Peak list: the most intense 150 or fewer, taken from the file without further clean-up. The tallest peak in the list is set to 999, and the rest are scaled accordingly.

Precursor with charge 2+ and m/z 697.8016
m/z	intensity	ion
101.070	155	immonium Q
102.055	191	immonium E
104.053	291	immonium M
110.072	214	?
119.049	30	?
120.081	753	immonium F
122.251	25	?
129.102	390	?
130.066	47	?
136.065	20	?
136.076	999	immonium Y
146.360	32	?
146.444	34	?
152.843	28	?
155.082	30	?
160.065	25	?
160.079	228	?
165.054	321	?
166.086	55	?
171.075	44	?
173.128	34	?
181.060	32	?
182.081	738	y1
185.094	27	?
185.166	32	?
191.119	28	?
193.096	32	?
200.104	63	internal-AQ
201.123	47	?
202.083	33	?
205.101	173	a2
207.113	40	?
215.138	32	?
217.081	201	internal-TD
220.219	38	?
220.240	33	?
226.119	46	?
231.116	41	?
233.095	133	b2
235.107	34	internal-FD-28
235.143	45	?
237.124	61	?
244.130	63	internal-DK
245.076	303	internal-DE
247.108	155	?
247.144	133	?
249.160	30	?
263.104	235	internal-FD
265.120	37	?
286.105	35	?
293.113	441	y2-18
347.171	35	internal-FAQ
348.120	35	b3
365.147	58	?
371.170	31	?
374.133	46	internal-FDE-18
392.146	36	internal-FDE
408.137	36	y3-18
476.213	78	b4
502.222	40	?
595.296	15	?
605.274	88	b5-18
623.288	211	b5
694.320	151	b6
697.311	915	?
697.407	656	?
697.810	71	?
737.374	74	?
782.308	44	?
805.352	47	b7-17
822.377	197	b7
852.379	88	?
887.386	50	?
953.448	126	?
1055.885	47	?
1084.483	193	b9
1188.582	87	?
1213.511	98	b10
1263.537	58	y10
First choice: MTDKFAQFDEY (secure, 99%)
PTMs: none; Protein: Telomerase protein component 1 (TEP1, Q99973); Species: Homo sapiens; Measured neutral mass: 1393.589 Da; Order not shown by the fragments: F8-D9

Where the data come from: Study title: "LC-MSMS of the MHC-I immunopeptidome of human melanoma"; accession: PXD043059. Derived from Homo sapiens. Data were acquired on peptides that had not been treated with a protease. Tandem mass spectra were obtained on orbitrap.